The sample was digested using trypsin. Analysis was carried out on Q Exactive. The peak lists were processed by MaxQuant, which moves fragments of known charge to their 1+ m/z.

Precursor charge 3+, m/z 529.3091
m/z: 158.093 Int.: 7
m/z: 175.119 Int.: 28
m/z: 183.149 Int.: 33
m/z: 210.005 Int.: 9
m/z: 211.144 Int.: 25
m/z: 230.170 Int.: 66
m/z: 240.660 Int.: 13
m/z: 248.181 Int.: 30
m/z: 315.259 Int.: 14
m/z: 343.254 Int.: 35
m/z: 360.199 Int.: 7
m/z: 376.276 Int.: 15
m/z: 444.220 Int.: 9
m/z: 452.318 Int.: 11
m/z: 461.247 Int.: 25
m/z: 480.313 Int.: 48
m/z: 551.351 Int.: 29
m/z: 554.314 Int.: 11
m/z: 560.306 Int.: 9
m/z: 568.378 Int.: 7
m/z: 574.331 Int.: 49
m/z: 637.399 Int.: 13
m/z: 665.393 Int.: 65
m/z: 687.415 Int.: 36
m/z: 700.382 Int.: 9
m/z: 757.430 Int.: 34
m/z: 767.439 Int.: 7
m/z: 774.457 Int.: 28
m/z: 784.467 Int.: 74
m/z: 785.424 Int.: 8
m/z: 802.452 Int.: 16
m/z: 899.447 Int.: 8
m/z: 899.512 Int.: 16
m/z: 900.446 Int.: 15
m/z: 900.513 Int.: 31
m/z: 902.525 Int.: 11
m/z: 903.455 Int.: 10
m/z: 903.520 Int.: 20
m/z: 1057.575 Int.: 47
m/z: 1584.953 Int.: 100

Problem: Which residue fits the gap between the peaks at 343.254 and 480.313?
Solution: The gap equals 137.059 and corresponds to histidine (H), which has a residue mass of 137.059.

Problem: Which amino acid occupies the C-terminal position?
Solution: Arginine, symbol R.

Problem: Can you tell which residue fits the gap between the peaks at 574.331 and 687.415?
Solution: The gap comes to 113.084. The residue that fits is leucine or isoleucine (L/I), residue mass 113.084.

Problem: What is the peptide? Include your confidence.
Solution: [+229.1629]-LHANHPLLTGQR, probability 99%

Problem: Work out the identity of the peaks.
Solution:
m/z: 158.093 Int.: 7 y1-NH3
m/z: 175.119 Int.: 28 y1
m/z: 183.149 Int.: 33 int(PL-CO)
m/z: 210.005 Int.: 9 unassigned
m/z: 211.144 Int.: 25 int(PL)
m/z: 230.170 Int.: 66 tag ion
m/z: 240.660 Int.: 13 b2++
m/z: 248.181 Int.: 30 unassigned
m/z: 315.259 Int.: 14 a1
m/z: 343.254 Int.: 35 b1
m/z: 360.199 Int.: 7 y3
m/z: 376.276 Int.: 15 unassigned
m/z: 444.220 Int.: 9 y4-NH3
m/z: 452.318 Int.: 11 a2
m/z: 461.247 Int.: 25 y4
m/z: 480.313 Int.: 48 b2
m/z: 551.351 Int.: 29 b3
m/z: 554.314 Int.: 11 unassigned
m/z: 560.306 Int.: 9 unassigned
m/z: 568.378 Int.: 7 unassigned
m/z: 574.331 Int.: 49 y5
m/z: 637.399 Int.: 13 a4
m/z: 665.393 Int.: 65 b4
m/z: 687.415 Int.: 36 y6
m/z: 700.382 Int.: 9 unassigned
m/z: 757.430 Int.: 34 unassigned
m/z: 767.439 Int.: 7 y7-NH3
m/z: 774.457 Int.: 28 a5
m/z: 784.467 Int.: 74 y7
m/z: 785.424 Int.: 8 b5-NH3
m/z: 802.452 Int.: 16 b5
m/z: 899.447 Int.: 8 unassigned
m/z: 899.512 Int.: 16 b6
m/z: 900.446 Int.: 15 unassigned
m/z: 900.513 Int.: 31 unassigned
m/z: 902.525 Int.: 11 unassigned
m/z: 903.455 Int.: 10 unassigned
m/z: 903.520 Int.: 20 y8-H2O
m/z: 1057.575 Int.: 47 unassigned
m/z: 1584.953 Int.: 100 unassigned

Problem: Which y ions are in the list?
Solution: y1, y3, y4, y5, y6 and y7.

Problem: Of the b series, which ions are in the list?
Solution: b1, b2, b3, b4, b5 and b6.

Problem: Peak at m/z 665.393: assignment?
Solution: That's b4 at m/z 665.393, in other words the first 4 residues (LHAN), charge 1+.